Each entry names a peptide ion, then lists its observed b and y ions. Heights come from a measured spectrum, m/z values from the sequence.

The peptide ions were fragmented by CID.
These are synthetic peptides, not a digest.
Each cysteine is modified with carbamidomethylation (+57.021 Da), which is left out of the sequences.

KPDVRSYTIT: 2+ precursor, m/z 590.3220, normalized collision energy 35
1) 226.155=9 = b2
2) 233.150=2 = y2
3) 341.182=4 = b3
4) 342.195=2 = b6^2
5) 370.701=1 = y6^2
6) 420.235=2 = y7^2
7) 423.727=3 = b7^2
8) 440.250=2 = b4
9) 474.251=9 = b8^2
10) 477.748=4 = y8^2
11) 497.261=3 = y4
12) 526.275=12 = y9^2
13) 530.793=100 = b9^2
14) 584.293=5 = y5
15) 596.352=1 = b5
16) 683.383=4 = b6
17) 740.394=8 = y6
18) 839.462=15 = y7
19) 846.447=2 = b7
20) 947.495=3 = b8
21) 954.489=23 = y8
22) 1051.542=23 = y9
23) 1060.579=3 = b9

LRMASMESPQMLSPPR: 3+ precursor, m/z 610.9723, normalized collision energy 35
1) 175.119=2 = y1
2) 185.116=1 = y3^2
3) 270.192=3 = b2
4) 272.172=4 = y2
5) 285.174=1 = y5^2
6) 350.694=3 = y6^2
7) 369.224=79 = y3
8) 401.233=2 = b3
9) 410.196=3 = b7^2
10) 414.723=1 = y7^2
11) 453.712=14 = b8^2
12) 456.257=96 = y4
13) 463.250=85 = y8^2
14) 472.270=3 = b4
15) 502.239=13 = b9^2
16) 506.766=22 = y9^2
17) 559.302=7 = b5
18) 566.268=31 = b10^2
19) 569.341=38 = y5
20) 571.287=11 = y10^2
21) 631.788=42 = b11^2
22) 636.807=2 = y11^2
23) 680.323=11 = y12^2
24) 688.330=83 = b12^2
25) 690.343=8 = b6
26) 700.381=23 = y6
27) 731.846=100 = b13^2
28) 780.373=5 = b14^2
29) 781.362=4 = y14^2
30) 819.385=13 = b7
31) 828.440=7 = y7
32) 859.413=3 = y15^2
33) 906.417=38 = b8
34) 925.492=9 = y8
35) 1012.524=3 = y9
36) 1131.529=4 = b10
37) 1262.569=1 = b11

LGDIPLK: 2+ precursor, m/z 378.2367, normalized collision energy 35
1) 147.113=6 = y1
2) 171.113=23 = b2
3) 260.197=3 = y2
4) 286.140=19 = b3
5) 357.250=35 = y3
6) 399.224=8 = b4
7) 470.334=15 = y4
8) 496.277=2 = b5
9) 585.361=67 = y5
10) 609.361=5 = b6
11) 642.382=100 = y6

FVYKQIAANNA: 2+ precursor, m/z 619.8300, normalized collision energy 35
1) 204.098=6 = y2
2) 247.144=10 = b2
3) 318.141=17 = y3
4) 389.178=23 = y4
5) 390.226=2 = b6^2
6) 410.207=4 = b3
7) 425.745=4 = b7^2
8) 460.215=38 = y5
9) 461.263=6 = b8^2
10) 496.762=15 = y9^2
11) 518.285=10 = b9^2
12) 538.302=6 = b4
13) 546.296=4 = y10^2
14) 573.299=8 = y6
15) 575.306=100 = b10^2
16) 666.361=6 = b5
17) 701.358=6 = y7
18) 779.445=65 = b6
19) 829.453=8 = y8
20) 850.482=67 = b7
21) 921.519=50 = b8
22) 992.516=31 = y9
23) 1035.562=21 = b9

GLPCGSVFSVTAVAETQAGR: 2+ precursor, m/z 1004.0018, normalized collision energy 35
1) 431.236=1 = y4
2) 485.218=1 = b5
3) 502.262=2 = y10^2
4) 532.284=5 = y5
5) 661.326=8 = y6
6) 671.318=4 = b7
7) 718.381=2 = y14^2
8) 732.363=18 = y7
9) 790.407=2 = y16^2
10) 818.387=4 = b8
11) 831.432=12 = y8
12) 870.423=1 = y17^2
13) 902.469=11 = y9
14) 905.419=4 = b9
15) 918.949=100 = y18^2
16) 975.491=15 = y19^2
17) 1102.585=7 = y11
18) 1105.535=5 = b11
19) 1176.572=2 = b12
20) 1189.617=11 = y12
21) 1275.640=8 = b13
22) 1336.686=19 = y13
23) 1346.677=5 = b14
24) 1435.754=4 = y14
25) 1475.720=2 = b15
26) 1522.786=2 = y15
27) 1576.768=1 = b16
28) 1579.807=3 = y16
29) 1775.863=1 = b18
30) 1832.885=1 = b19